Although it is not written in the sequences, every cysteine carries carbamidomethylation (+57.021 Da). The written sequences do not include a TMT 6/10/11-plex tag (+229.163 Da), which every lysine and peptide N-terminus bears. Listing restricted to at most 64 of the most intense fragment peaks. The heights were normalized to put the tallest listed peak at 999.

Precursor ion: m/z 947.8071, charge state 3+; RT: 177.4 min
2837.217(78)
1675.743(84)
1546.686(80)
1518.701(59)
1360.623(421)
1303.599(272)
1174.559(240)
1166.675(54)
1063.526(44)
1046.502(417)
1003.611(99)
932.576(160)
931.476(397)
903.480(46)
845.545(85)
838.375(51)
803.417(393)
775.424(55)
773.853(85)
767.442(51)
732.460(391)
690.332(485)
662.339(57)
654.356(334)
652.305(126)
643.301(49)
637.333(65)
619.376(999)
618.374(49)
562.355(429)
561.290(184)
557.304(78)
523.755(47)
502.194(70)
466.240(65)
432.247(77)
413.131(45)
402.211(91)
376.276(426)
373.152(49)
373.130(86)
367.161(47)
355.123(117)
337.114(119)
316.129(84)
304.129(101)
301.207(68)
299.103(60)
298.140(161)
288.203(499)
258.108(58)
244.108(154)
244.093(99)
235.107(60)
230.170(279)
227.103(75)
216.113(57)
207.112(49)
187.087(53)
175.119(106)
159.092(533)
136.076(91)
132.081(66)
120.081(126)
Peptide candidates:
#1 AMEELQDQEGWEYASLIGWK - 99%
PTMs: only the fixed ones | Chemical formula: C123[13C]8H195N27[15N]2O39S | Calculated monoisotopic mass: 2840.4097 Da | From protein: Myoferlin (MYOF, Q9NZM1) | Neutral mass: 2840.399 Da
Interpreted peaks:
ion	m/z
imm Y	136.076
imm W	159.092
internal YA-CO	207.112
internal GW-CO	216.113
whole tag	230.170
internal YA	235.107
internal QD	244.093
internal GW	244.108
internal QE	258.108
b1	301.207
internal WE	316.129
internal EGW	373.152
y1	376.276
b2	432.247
internal EGWE	502.194
b3	561.290
y2	562.355
y3	619.376
a4	662.339
b4	690.332
y4	732.460
a5	775.424
b5	803.417
y5	845.545
a6	903.480
b6	931.476
y6	932.576
y7	1003.611
b7	1046.502
y8	1166.675
b8	1174.559
b9	1303.599
b10	1360.623
b12	1675.743

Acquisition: The specimen is from Homo sapiens. The sample: material: lung tissue; clinical group: never-smoker lung adenocarcinoma without EGFR or ALK alteration; extract: tryptic peptides, high-pH reversed-phase fraction, global proteome; fraction: 13. Enzyme used for proteolysis: trypsin. Setup: Q Exactive, HCD.